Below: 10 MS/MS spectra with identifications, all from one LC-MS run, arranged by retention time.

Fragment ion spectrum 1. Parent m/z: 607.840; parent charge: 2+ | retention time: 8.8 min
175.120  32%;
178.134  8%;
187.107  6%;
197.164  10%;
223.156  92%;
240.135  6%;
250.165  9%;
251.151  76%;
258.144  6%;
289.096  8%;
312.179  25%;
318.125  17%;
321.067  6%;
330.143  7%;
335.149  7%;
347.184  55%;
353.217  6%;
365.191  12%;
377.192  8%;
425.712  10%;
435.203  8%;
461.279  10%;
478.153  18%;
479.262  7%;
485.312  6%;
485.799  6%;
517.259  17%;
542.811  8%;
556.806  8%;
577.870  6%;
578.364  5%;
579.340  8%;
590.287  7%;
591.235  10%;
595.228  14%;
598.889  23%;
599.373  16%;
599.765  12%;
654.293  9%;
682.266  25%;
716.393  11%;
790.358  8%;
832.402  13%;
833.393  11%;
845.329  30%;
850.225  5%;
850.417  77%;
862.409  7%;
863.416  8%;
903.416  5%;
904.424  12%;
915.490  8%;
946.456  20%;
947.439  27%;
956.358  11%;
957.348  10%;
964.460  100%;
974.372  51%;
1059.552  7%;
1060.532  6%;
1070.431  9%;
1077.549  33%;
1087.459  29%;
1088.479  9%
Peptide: SVIAQHHVAPR
Estimated probability: 0.90
Other contenders: none
Observed mass: 1213.665 Da
Fragment ions:
  175.120 y1+
  187.107 b2+
  353.217 b4-H2O+
  579.340 y5+
  716.393 y6+
  915.490 y8+
Likely interfering peptide: KLEYSC(+57.02)C(+57.02)QK (2+, m/z 608.28): y3+ 435.203, y4+ 595.228, y5+ 682.266, y6+ 845.329, y7+ 974.372, y8+ 1087.459

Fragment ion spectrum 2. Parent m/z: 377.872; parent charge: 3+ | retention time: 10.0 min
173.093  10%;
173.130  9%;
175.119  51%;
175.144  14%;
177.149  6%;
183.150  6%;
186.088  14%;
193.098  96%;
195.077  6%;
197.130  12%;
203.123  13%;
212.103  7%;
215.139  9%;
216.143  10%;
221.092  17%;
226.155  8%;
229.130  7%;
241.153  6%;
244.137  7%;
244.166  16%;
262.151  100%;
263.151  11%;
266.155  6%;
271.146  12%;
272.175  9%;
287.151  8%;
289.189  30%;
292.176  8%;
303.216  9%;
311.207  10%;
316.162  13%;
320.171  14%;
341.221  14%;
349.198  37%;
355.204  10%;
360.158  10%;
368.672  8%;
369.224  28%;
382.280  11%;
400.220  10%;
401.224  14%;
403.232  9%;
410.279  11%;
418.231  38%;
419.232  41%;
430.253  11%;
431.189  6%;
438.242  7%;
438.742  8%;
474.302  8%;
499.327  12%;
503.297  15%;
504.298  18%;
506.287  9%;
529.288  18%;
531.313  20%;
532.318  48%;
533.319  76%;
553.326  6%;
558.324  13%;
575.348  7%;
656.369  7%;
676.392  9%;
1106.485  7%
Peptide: GGAAAGAGLHPPR
Estimated probability: 0.90
Other contenders: none
Observed mass: 1130.594 Da
Fragment ions:
  175.119 y1+
  186.088 b3+
  272.175 y2+
  369.224 y3+
  438.242 y9++
  506.287 y4+
  529.288 y12-NH3++
  676.392 y6+

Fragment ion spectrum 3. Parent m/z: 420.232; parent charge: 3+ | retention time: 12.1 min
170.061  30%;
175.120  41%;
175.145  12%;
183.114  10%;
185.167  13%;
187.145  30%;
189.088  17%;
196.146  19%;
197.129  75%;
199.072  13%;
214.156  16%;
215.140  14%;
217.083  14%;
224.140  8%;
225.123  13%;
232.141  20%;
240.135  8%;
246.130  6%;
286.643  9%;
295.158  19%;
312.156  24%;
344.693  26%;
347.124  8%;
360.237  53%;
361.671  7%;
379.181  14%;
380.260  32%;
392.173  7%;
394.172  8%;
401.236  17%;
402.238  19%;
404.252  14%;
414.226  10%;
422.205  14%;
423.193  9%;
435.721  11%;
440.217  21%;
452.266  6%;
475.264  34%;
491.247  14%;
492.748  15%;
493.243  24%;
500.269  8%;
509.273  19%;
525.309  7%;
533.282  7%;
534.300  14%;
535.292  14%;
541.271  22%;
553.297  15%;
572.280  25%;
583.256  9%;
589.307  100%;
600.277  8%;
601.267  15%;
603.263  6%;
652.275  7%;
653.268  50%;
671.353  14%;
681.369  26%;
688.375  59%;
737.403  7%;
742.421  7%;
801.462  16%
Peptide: QLDTLVNDKGR
Estimated probability: 0.99
Other contenders: none
Observed mass: 1257.674 Da
Fragment ions:
  175.120 y1+
  187.145 internal-TL-CO
  189.088 internal-DT-CO
  197.129 internal-TL-H2O
  199.072 internal-DT-H2O
  214.156 a2+
  215.140 internal-TL
  217.083 internal-DT
  224.140 b2-H2O+
  225.123 b2-NH3+
  232.141 y2+
  286.643 y5-NH3++
  295.158 y5++
  344.693 y6++
  360.237 y3+
  401.236 y7++
  414.226 p-H2O+++
  440.217 b4-H2O+
  475.264 y4+
  500.269 y9-H2O++
  509.273 y9++
  553.297 b5-H2O+
  572.280 y5-NH3+
  589.307 y5+
  671.353 y6-NH3+
  688.375 y6+
  801.462 y7+

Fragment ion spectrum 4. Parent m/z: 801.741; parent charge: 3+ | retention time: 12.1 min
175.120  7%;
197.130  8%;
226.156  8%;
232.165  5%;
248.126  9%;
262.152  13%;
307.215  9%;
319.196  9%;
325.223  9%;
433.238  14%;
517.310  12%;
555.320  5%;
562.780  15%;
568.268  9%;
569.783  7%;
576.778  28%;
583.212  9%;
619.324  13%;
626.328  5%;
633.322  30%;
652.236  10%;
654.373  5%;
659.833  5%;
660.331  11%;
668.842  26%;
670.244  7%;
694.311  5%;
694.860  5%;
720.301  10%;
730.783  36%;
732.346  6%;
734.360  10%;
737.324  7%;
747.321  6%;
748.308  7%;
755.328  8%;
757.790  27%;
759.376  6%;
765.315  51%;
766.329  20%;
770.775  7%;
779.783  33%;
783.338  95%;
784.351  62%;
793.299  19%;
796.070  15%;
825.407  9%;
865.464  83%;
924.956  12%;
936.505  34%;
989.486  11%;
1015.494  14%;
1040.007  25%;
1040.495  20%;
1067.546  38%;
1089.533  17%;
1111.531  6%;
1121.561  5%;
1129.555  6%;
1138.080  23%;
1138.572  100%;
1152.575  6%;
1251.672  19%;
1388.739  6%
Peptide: KPVTEAQTC(+57.02)HLAMAPNHGVVSR
Estimated probability: 0.98
Other contenders: none
Observed mass: 2402.201 Da
Fragment ions:
  175.120 y1+
  197.130 internal-PV
  226.156 b2+
  262.152 y2+
  307.215 b3-H2O+
  325.223 b3+
  433.238 y8++
  517.310 y5+
  555.320 b5+
  568.268 b10-NH3++
  576.778 b10++
  626.328 y12++
  633.322 b11++
  654.373 y6+
  659.833 b12-H2O++
  660.331 b12-NH3++
  668.842 b12++
  694.860 y13++
  734.360 b13++
  796.070 p-NH3+++
  825.407 y15++
  865.464 y8+
  924.956 y17++
  936.505 y9+
  989.486 y18++
  1015.494 b9+
  1040.007 y19++
  1067.546 y10+
  1089.533 y20++
  1121.561 y11-NH3+
  1129.555 y21-NH3++
  1138.572 y11+
  1251.672 y12+
  1388.739 y13+

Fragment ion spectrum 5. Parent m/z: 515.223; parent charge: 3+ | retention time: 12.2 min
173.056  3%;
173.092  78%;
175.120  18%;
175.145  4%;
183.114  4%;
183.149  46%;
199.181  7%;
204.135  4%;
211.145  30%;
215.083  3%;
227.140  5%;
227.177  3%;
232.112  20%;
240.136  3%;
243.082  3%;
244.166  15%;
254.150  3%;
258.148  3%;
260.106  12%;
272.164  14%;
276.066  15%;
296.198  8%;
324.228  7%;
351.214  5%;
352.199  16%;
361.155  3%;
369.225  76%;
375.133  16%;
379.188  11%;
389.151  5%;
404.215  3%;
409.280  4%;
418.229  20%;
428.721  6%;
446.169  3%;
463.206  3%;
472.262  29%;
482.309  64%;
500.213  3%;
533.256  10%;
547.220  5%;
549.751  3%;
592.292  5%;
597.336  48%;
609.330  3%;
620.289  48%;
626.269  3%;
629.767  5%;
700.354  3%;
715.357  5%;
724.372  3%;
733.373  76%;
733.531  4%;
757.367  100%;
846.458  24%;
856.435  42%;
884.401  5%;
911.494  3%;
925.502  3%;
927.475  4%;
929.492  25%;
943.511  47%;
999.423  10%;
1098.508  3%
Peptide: DGLC(+57.02)VDC(+57.02)DYNKGK
Estimated probability: 0.90
Other contenders: none
Observed mass: 1542.647 Da
Fragment ions:
  173.056 b2+
  204.135 y2+
  258.148 a3+
  446.169 b4+
  500.213 y8++
  549.751 y9++
  609.330 y5+
  629.767 y10++
  724.372 y6+
  884.401 y7+
  999.423 y8+
  1098.508 y9+

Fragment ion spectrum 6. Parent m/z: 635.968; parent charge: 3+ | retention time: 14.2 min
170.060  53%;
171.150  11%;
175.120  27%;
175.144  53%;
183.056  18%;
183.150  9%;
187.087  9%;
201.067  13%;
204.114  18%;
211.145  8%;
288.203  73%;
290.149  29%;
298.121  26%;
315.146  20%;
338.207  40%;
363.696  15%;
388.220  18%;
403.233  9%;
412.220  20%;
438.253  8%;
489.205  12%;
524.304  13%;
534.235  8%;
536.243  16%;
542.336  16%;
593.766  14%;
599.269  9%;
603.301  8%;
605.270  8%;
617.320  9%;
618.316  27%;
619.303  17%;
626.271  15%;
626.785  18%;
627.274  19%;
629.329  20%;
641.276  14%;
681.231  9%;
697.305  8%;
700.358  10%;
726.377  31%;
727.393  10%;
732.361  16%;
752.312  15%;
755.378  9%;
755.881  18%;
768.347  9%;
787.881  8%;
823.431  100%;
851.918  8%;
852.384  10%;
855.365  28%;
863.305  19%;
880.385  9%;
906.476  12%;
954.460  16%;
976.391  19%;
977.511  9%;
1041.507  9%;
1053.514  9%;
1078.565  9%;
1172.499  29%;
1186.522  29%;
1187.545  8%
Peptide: WQQPSHTAM(+15.99)PPPEDLR
Estimated probability: 0.99
Other contenders: none
Observed mass: 1904.882 Da
Fragment ions:
  175.120 y1+
  288.203 y2+
  298.121 b2-NH3+
  315.146 b2+
  363.696 y6++
  403.233 y3+
  412.220 y7++
  629.329 y5+
  641.276 internal-PSHTAM(+15.99)
  700.358 y13-CH4SO++
  726.377 y6+
  732.361 y13++
  787.881 y14-NH3++
  823.431 y7+
  906.476 y8-CH4SO+
  977.511 y9-CH4SO+
  1041.507 y9+

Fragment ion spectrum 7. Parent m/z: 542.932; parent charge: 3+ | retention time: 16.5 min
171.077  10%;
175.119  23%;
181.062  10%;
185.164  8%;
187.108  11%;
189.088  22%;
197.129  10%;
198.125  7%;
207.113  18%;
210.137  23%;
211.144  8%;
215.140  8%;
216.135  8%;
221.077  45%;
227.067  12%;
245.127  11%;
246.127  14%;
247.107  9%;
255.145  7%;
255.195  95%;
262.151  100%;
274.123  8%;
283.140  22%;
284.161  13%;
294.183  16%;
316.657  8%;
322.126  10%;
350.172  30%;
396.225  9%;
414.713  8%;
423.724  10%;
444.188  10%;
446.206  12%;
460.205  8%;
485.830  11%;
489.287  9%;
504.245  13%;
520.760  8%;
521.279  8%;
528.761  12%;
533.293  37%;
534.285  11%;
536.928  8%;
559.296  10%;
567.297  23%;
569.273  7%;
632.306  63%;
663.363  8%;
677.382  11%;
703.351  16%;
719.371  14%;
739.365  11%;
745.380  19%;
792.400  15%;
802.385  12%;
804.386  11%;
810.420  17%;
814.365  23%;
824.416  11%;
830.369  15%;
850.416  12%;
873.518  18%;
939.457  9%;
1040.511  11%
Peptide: QDQSKTEGSVC(+57.02)LFK
Estimated probability: 0.90
Other contenders: none
Observed mass: 1625.774 Da
Fragment ions:
  227.067 b2-NH3+
  294.183 y2+
  520.760 y9++
  536.928 p-H2O+++
  567.297 y4+
  569.273 b5-H2O+
  810.420 y7+
  939.457 y8+
  1040.511 y9+

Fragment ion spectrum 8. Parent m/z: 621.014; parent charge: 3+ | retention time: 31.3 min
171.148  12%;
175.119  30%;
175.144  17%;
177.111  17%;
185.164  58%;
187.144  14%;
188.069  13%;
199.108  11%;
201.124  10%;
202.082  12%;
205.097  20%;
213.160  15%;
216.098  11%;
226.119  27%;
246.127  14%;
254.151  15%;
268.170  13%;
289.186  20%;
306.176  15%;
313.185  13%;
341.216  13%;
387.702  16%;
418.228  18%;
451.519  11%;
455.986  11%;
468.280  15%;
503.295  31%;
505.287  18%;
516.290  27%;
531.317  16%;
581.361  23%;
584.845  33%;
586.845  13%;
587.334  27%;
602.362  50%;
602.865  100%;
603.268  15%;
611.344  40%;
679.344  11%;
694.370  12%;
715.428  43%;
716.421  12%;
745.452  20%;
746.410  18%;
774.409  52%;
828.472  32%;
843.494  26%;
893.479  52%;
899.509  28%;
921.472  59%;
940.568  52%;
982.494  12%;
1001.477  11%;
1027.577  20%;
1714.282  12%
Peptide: FRHVAYFPQIVSVAAR
Estimated probability: 0.90
Other contenders: none
Observed mass: 1860.020 Da
Fragment ions:
  175.119 y1+
  306.176 b5++
  341.216 internal-QIV
  387.702 b6++
  503.295 y5+
  602.362 y6+
  611.344 b5+
  746.410 a6+
  774.409 b6+
  843.494 y8+
  893.479 a7+
  921.472 b7+
  940.568 y9+

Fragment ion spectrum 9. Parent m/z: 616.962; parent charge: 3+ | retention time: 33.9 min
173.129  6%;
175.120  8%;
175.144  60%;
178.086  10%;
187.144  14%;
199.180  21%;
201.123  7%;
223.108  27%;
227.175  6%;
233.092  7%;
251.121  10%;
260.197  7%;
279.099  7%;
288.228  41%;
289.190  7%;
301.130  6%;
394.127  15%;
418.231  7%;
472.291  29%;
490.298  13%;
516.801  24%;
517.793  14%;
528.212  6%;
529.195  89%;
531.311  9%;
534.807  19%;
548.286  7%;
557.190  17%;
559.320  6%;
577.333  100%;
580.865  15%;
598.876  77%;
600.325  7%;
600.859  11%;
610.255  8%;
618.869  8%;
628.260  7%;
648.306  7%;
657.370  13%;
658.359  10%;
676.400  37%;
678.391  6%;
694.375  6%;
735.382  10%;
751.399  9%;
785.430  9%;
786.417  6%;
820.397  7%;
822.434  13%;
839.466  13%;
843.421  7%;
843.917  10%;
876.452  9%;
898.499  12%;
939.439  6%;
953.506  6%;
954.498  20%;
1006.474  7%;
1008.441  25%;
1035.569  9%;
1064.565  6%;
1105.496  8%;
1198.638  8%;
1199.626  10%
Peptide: YSEDGVYHLQYSFIK
Estimated probability: 0.90
Other contenders: none
Observed mass: 1847.864 Da
Fragment ions:
  223.108 a2+
  233.092 b2-H2O+
  260.197 y2+
  657.370 y5+
  735.382 y12++
  785.430 y6+
  843.421 y14++
  843.917 y14++ iso1
  898.499 y7+
  1035.569 y8+
  1198.638 y9+

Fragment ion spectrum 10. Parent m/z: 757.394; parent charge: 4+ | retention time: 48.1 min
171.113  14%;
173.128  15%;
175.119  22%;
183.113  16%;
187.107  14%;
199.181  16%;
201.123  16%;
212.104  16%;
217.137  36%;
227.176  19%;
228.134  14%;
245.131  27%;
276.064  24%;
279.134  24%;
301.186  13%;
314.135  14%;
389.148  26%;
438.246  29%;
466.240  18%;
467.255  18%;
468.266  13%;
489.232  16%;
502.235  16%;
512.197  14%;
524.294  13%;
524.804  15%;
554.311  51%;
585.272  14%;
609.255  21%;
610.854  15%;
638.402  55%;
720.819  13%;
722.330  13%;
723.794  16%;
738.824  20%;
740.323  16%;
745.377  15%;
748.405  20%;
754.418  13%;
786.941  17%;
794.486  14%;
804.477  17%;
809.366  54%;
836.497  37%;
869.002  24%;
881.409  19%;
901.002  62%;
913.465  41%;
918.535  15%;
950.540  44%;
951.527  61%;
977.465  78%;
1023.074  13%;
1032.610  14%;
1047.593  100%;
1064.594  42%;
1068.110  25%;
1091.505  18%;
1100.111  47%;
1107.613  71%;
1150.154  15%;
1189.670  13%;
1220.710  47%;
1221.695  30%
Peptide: LGRPTLPSEVGIIIC(+57.02)DITNPASLDEM(+15.99)AK
Estimated probability: 0.90
Other contenders: none
Observed mass: 3025.547 Da
Fragment ions:
  171.113 b2+
  201.123 y2-NH3+
  301.186 y3-CH4SO+
  314.135 internal-PSE
  389.148 internal-IC(+57.02)D
  467.255 b9-H2O++
  489.232 y9++
  502.235 internal-IIC(+57.02)D
  554.311 b11++
  609.255 y5+
  610.854 b12++
  638.402 b6+
  722.330 y6+
  745.377 y7-CH4SO+
  804.477 b8-H2O+
  809.366 y7+
  913.465 y9-CH4SO+
  951.527 b9+
  977.465 y9+
  1091.505 y10+
  1107.613 b11+
  1220.710 b12+

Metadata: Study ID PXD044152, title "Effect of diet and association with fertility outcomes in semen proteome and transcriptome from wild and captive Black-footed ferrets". The specimen is from Mustela nigripes. Sample details: material: semen (pooled by diet group); method: C18 nanoLC 60 min, Orbitrap Exploris 480, data-dependent acquisition. Proteolysis: trypsin.